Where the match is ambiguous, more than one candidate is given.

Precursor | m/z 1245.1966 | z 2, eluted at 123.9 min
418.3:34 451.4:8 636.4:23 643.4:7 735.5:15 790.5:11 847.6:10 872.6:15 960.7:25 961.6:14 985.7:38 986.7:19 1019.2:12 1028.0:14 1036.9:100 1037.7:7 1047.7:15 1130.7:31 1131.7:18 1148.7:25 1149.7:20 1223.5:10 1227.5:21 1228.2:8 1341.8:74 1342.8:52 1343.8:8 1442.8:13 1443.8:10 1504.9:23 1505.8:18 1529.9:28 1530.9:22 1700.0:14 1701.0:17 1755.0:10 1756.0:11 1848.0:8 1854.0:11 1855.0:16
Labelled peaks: y1 451.4, y3 636.4, y4 735.5, y5 872.6, y6 985.7, y10 1341.8, y11 1442.8, y12 1529.9, y14 1700.0, y17²⁺ 1036.9, b1 418.3, b3 643.4, b4 790.5, b5 847.6, b6 960.7, b7 1047.7, b8 1148.7, b12 1504.9, b14 1755.0, b15 1854.0, b8-H2O 1130.7, b6 isotope 961.6, y6 isotope 986.7, b8 isotope 1149.7, y10 isotope 1342.8, y11 isotope 1443.8, b12 isotope 1505.8, y12 isotope 1530.9, y14 isotope 1701.0, b14 isotope 1756.0
Candidate: [TMTpro]-LPQFGISTPGSDLHVNAK[TMTpro]
Match probability: 0.99
Modifications: a TMTpro tag on the N-terminus and a TMTpro tag on K18
Elemental formula: C100[13C]14H183N25[15N]4O32
Calculated monoisotopic mass: 2488.3935 Da
Precursor error: -6.0 ppm
Matched intensity: 85%
Bonds covered: 12 of 17
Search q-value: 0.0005
Protein's organism: Homo sapiens
Neutral mass: 2488.379 Da
Residues the ladder does not order: P2-Q3, P9-D12, N16-A17

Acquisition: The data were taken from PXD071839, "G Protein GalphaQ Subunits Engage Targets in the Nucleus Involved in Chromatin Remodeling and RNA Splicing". Taxonomy: Homo sapiens. Enzyme used for proteolysis: trypsin. The mass spectrometer used was Orbitrap Fusion, with CID as the fragmentation method. Fragments were measured at unit resolution, so match them within 0.5 m/z.